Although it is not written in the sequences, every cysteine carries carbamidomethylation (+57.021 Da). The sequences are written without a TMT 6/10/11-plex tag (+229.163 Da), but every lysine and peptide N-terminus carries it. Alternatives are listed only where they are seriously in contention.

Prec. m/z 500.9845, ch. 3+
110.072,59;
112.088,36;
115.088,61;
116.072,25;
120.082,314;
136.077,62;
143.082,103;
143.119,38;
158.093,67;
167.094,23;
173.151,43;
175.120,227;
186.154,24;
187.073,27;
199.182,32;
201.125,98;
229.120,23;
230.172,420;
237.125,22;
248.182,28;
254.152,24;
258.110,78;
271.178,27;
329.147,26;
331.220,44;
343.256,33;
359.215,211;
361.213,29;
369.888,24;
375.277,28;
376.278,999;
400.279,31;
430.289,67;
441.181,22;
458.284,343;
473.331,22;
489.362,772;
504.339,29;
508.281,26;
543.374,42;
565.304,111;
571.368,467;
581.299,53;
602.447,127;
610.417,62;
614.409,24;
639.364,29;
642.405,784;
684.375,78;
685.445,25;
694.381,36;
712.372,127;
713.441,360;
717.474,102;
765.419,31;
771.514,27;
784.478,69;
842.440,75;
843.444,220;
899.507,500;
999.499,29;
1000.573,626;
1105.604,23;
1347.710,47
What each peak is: 115.088 = int AA-CO; 143.082 = int AA; 187.073 = int AD; 201.125 = int DL-CO; 229.120 = int DL; 230.172 = intact tag; 258.110 = int AAD; 329.147 = int AAAD; 331.220 = a(1); 359.215 = b(1); 376.278 = y(1); 430.289 = a(2); 458.284 = b(2); 489.362 = y(2); 543.374 = a(3); 571.368 = b(3); 602.447 = y(3); 614.409 = a(4); 642.405 = b(4); 685.445 = a(5); 713.441 = b(5); 717.474 = y(4); 784.478 = b(6); 899.507 = b(7)
Sequences that fit:
1. EVIAAADLLK	very strong
Monoisotopic mass: 1499.9329 Da; Error: -0.8 ppm; Explained intensity: 67%; Backbone bonds with an ion: 9 of 9; Source protein: Pyruvate dehydrogenase E1 component (pdhA, Q59097); Position in protein: 745-754; Neutral mass: 1499.932 Da; Order not shown by the fragments: none

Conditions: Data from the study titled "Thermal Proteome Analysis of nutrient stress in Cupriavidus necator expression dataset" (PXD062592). Biological source: Cupriavidus necator H16. The sample: strain: H16; material: cells. Proteolysis: trypsin. Instrument = Q Exactive. Fragment m/z values are singly charged equivalents where a charge could be assigned, and as recorded otherwise.